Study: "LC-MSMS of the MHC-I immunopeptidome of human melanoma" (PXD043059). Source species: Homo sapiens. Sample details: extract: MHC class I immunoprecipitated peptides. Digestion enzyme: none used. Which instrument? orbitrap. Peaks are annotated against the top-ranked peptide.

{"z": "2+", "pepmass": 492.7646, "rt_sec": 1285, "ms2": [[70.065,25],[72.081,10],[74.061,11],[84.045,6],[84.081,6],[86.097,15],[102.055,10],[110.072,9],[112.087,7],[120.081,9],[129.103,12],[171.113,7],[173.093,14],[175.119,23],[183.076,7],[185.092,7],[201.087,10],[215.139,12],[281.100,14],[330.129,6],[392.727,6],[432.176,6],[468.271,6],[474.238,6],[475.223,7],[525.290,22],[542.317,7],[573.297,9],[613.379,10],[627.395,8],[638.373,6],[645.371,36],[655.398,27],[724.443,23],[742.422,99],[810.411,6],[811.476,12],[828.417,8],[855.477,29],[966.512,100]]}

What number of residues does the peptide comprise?
Its length is 9 residues.

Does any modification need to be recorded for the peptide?
No, there is none to report.

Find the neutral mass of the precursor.
Taking the proton mass 1.00728 off the m/z and then multiplying by 2 gives 983.515 Da.

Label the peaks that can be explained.
175.119 y_1 +R; 542.317 y_5; 655.398 y_6 +L; 392.727 y_7(2+) +E; 855.477 y_8 +A; 201.087 b_2 +EA; 330.129 b_3 +E; 810.411 b_8; 468.271 y_4-NH3; 525.290 y_5-NH3; 638.373 y_6-NH3; 183.076 b_2-H2O; 102.055 a_1; 173.093 a_2; 70.065 imm. P; 84.045 imm. E-H2O; 86.097 imm. L/I; 112.087 imm. R-NH3

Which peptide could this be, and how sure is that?
EAELGGPRR
Confidence: 99%

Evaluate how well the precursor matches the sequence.
Theory gives m/z 492.7647; the error is then -0.2 ppm.

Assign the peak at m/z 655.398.
The ion at m/z 655.398 is y_6, corresponding to the last 6 residues (LGGPRR), charge 1+.